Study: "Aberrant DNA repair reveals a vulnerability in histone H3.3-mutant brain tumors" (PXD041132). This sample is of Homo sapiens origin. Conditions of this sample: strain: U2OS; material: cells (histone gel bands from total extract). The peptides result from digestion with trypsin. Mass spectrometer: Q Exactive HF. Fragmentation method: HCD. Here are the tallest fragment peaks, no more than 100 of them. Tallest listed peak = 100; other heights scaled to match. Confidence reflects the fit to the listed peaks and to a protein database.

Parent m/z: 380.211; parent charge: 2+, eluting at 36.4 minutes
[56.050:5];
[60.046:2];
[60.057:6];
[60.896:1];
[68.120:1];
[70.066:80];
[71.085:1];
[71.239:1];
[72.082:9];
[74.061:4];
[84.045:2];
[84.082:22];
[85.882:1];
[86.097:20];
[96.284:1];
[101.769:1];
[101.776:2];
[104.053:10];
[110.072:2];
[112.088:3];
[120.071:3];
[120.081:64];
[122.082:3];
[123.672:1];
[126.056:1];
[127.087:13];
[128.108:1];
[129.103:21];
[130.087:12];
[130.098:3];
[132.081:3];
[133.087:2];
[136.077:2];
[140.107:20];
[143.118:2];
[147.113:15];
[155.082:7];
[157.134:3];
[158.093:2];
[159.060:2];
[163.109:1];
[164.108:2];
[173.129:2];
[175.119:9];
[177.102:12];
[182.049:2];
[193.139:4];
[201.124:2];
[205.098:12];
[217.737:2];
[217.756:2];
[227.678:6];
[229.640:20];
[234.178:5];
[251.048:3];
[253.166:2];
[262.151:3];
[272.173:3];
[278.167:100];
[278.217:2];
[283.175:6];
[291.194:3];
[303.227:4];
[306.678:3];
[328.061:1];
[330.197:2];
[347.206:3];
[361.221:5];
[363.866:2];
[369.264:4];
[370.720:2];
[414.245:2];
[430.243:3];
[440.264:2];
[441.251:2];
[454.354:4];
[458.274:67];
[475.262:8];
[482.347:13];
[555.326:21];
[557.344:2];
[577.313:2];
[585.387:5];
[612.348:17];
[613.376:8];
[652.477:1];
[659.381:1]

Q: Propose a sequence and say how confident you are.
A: FGPPVSR (almost certain, 99%)

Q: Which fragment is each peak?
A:
- 60.05: imm. S
- 70.07: imm. P
- 72.08: imm. V
- 112.09: imm. R-17
- 120.08: imm. F
- 127.09: int. GP-28
- 155.08: int. GP
- 158.09: y1-17
- 175.12: y1
- 177.10: a2
- 205.10: b2
- 229.64: y4^2
- 262.15: y2
- 278.17: y5^2
- 306.68: y6^2
- 361.22: y3
- 440.26: y4-18
- 441.25: y4-17
- 458.27: y4
- 555.33: y5
- 612.35: y6